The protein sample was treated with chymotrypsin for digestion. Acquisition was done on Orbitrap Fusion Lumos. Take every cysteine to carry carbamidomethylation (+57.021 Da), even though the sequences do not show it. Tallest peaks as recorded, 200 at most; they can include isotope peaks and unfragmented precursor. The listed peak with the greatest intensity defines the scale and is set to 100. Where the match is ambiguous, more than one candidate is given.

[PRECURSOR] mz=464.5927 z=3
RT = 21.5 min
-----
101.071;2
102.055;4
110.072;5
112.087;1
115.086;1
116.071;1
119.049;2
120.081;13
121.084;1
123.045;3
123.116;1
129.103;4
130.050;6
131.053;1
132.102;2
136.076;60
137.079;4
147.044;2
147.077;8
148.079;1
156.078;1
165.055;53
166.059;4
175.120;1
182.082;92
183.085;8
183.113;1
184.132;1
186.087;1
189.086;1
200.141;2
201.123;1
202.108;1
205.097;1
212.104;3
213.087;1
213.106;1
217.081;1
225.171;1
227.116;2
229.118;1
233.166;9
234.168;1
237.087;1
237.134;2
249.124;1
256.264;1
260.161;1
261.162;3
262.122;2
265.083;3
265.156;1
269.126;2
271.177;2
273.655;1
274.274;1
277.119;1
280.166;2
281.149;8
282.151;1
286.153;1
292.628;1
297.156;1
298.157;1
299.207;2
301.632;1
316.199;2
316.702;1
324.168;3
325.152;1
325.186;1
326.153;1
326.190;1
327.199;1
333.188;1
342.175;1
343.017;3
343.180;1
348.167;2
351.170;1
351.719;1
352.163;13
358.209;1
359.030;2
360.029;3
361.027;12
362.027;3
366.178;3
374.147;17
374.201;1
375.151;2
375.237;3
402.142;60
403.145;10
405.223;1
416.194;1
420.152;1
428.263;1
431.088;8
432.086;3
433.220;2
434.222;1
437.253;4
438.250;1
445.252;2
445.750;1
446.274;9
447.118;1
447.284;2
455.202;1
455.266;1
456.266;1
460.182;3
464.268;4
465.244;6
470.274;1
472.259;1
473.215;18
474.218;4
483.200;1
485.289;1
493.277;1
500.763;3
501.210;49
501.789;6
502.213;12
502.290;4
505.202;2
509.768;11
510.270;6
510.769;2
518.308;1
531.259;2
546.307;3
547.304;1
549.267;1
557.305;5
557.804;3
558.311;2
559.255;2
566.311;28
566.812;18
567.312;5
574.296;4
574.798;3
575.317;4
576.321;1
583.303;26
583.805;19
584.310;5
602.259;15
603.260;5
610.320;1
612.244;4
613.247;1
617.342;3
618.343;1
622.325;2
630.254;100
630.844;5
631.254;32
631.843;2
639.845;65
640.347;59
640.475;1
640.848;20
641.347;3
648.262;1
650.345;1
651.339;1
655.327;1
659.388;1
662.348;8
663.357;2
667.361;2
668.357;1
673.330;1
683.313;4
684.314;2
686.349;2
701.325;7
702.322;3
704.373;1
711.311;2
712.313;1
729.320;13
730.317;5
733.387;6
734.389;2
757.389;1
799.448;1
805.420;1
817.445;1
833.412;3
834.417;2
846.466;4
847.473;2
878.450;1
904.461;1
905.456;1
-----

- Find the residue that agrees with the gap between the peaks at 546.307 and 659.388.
  Gap: 113.081 | Match: leucine or isoleucine (L/I) | Residue mass: 113.084

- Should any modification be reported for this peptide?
  No modification to report.

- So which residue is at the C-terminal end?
  Leucine or isoleucine, i.e. L/I.

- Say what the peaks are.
  y1 +L = 132.102, y3 +SR = 375.237, y4 +A = 446.274, y5 +E = 575.317, y6 +S = 662.348, y7 +A = 733.387, y8 +I = 846.466, y9^2+ +R = 501.789, y10^2+ +E = 566.311, y11^2+ +F = 639.845, b2 +IF = 261.162, b4 +ER = 546.307, b4^2+ = 273.655, b5 +I = 659.388, b11^2+ = 630.844, y2-17 = 271.177, y3-17 = 358.209, y4-18 = 428.263, y5-18 = 557.305, y9-17^2+ = 493.277, b7-18 = 799.448, b9-17^2+ = 500.763, b11-17^2+ = 622.325, a2 = 233.166, a4 = 518.308, SEAS internal = 375.151, FER internal = 433.220, ERIA internal = 470.274, immonium E = 102.055, immonium R-17 = 112.087, immonium F = 120.081, immonium F iso1 = 121.084, a2 iso1 = 234.168, FER internal iso1 = 434.222, y9^2+ iso1 = 502.290, y5-18 iso1 = 558.311, y10^2+ iso1 = 566.812, y10^2+ iso2 = 567.312, y5 iso1 = 576.321, y11^2+ iso1 = 640.347, y11^2+ iso2 = 640.848, y11^2+ iso3 = 641.347, y6 iso1 = 663.357, y7 iso1 = 734.389, y8 iso1 = 847.473

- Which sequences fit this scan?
  IFERIASEASRL (confident)

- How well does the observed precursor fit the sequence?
  Against the calculated m/z of 464.5929, the error is -0.4 ppm.

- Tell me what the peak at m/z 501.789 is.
  That peak, m/z 501.789, is y9^2+: the last 9 residues (RIASEASRL), charge 2+.

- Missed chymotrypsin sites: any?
  1 missed, following F2.